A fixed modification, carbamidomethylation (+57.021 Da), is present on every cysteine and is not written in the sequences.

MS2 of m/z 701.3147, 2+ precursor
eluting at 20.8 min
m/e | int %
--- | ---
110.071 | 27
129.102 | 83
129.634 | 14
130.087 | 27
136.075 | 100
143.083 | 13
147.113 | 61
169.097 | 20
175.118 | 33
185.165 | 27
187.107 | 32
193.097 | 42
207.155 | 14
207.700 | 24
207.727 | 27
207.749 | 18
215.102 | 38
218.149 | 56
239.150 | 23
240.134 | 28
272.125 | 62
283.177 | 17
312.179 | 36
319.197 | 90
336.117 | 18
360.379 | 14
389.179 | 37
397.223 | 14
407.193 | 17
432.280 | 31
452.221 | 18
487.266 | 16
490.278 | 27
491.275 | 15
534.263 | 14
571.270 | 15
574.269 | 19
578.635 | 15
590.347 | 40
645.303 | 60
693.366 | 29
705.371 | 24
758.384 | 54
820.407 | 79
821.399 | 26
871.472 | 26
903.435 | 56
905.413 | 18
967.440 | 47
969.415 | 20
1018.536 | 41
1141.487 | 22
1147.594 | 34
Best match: VDGYM[Oxidation]DDSAITAK (secure)
Calculated monoisotopic mass: 1400.6130 Da | Measured neutral mass: 1400.615 Da | Residues whose order the peaks leave open: V1-D2, S8-A9
Identified fragments:
129.102: y1-H2O+
130.087: y1-NH3+
136.075: imm(Y)
147.113: y1+
187.107: a2+
215.102: b2+
218.149: y2+
272.125: b3+
319.197: y3+
336.117: internal-DGY
432.280: y4+
590.347: y6+
705.371: y7+
820.407: y8+
903.435: y9-CH4SO+
967.440: y9+

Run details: Protease used: trypsin. Mass spectrometer: Q Exactive. Fragmentation method: HCD.